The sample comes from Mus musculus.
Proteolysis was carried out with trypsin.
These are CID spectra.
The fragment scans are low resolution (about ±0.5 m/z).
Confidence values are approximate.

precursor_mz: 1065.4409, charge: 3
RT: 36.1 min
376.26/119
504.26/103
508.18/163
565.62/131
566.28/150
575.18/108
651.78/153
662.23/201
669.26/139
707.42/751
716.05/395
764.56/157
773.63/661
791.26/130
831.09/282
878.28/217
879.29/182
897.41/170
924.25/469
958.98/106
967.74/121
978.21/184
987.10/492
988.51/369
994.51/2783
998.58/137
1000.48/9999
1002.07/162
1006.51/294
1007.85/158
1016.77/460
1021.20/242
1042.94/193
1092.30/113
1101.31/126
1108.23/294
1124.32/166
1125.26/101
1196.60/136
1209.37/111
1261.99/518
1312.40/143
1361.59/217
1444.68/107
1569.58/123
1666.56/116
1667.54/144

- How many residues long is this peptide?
  24 residues in total.

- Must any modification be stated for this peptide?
  Reportable modification: yes; a TMT 6/10/11-plex tag on the N-terminus, phosphorylation on S4, phosphorylation on S9 and a TMT 6/10/11-plex tag on K24.

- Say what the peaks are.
  662.23 y4; 716.05 y11^2; 773.63 y12^2; 831.09 y13^2; 924.25 y15^2; 987.10 y17-H3PO4^2; 1666.56 b13-H3PO4; 1667.54 b13-H3PO4 13C

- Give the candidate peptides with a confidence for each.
  1) (+229.16)-EQLS(+79.97)EVEGS(+79.97)GEDDQGDDHSESAQK(+229.16)	0.99

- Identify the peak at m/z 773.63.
  The ion observed at m/z 773.63 is y12^2. It represents the last 12 residues (DQGDDHSESAQK), charge 2+.

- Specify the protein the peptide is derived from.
  Ubiquitin carboxyl-terminal hydrolase 4 (Usp4, P35123), residues 672 to 695.

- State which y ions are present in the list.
  y4, y11, y12, y13 and y15.

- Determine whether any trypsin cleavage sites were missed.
  None were missed.